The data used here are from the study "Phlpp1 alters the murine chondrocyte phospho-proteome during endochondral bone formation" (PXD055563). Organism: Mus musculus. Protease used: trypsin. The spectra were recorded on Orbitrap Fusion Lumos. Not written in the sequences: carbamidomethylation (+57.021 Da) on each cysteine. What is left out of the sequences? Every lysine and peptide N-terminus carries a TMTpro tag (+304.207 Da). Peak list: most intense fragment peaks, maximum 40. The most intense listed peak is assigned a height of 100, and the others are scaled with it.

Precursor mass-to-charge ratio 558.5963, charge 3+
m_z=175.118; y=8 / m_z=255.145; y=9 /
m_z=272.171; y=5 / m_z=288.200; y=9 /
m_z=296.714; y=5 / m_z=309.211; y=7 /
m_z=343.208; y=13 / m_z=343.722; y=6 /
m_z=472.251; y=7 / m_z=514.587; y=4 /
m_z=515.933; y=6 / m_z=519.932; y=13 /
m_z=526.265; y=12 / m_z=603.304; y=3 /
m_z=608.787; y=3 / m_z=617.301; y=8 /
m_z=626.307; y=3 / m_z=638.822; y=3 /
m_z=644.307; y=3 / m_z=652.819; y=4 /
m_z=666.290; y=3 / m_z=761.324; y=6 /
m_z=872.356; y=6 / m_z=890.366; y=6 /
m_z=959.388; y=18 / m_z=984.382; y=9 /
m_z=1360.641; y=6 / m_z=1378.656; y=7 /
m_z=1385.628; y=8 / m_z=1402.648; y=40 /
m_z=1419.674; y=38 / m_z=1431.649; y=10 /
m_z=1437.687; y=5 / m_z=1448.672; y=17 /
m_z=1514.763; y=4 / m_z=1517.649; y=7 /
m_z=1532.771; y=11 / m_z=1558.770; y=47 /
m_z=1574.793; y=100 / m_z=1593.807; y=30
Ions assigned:
- 175.118: y1
- 272.171: y2
- 343.208: y3
- 472.251: y4
- 761.324: y6
- 890.366: y7
- 309.211: b2++
- 666.290: b7++
- 255.145: y2-NH3
- 872.356: y7-H2O
- 959.388: y8-H3PO4
- 343.722: b3-H3PO4++
- 617.301: b7-H3PO4++
- 652.819: b8-H3PO4++
Leading candidate: RRS[Phospho]ECEEAPR (high, 99%)
PTMs: phosphorylation on S3
Calculated monoisotopic mass: 1672.7677 Da
Cleavages seen: 7 of 9
Protein match: Lysine-specific demethylase 2B (Kdm2b, Q6P1G2)
Neutral mass: 1672.767 Da
Order taken from the database: R1-R2, C5-E6